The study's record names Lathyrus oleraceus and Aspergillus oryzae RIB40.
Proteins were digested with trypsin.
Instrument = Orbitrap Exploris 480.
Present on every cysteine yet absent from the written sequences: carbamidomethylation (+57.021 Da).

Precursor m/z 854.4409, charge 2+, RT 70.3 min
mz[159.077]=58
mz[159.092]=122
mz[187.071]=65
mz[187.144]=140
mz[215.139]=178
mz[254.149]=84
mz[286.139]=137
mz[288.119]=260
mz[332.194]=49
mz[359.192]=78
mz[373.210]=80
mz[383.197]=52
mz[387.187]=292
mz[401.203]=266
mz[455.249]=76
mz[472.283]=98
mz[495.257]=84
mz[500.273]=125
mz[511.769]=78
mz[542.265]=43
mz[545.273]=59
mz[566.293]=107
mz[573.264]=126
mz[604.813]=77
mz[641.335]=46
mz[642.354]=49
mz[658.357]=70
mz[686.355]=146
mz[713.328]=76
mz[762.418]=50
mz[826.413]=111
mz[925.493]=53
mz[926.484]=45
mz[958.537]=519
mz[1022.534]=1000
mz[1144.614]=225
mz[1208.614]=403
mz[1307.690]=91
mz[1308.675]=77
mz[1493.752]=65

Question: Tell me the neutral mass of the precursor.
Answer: Mass (neutral) 1706.867 Da, computed as (m/z − 1.00728) × 2.

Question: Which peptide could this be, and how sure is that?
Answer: ITGEVWPVLM[+15.9949]AYGQK
ID confidence: near certain, 99%
Close rivals: none close

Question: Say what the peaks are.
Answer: internal TG = 159.077, immonium W = 159.092, internal GE = 187.071, a2 = 187.144, b2 = 215.139, b3-H2O = 254.149, internal GEV = 286.139, internal TGE = 288.119, y3 = 332.194, a4 = 373.210, b4-H2O = 383.197, internal TGEV = 387.187, b4 = 401.203, y4 = 495.257, b5 = 500.273, y9²⁺ = 511.769, y5 = 566.293, y10²⁺ = 604.813, a6 = 658.357, b6 = 686.355, y6 = 713.328, y7-CH4SO = 762.418, y7 = 826.413, y9-CH4SO = 958.537, y9 = 1022.534, y10-CH4SO = 1144.614, y10 = 1208.614, y11 = 1307.690, y13 = 1493.752

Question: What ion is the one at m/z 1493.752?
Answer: m/z 1493.752 is identified as y13, representing the last 13 residues (GEVWPVLMAYGQK), charge 1+.

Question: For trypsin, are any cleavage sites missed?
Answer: None present.

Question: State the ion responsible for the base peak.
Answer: The peak at m/z 1022.534 is y9: the last 9 residues (PVLMAYGQK), charge 1+.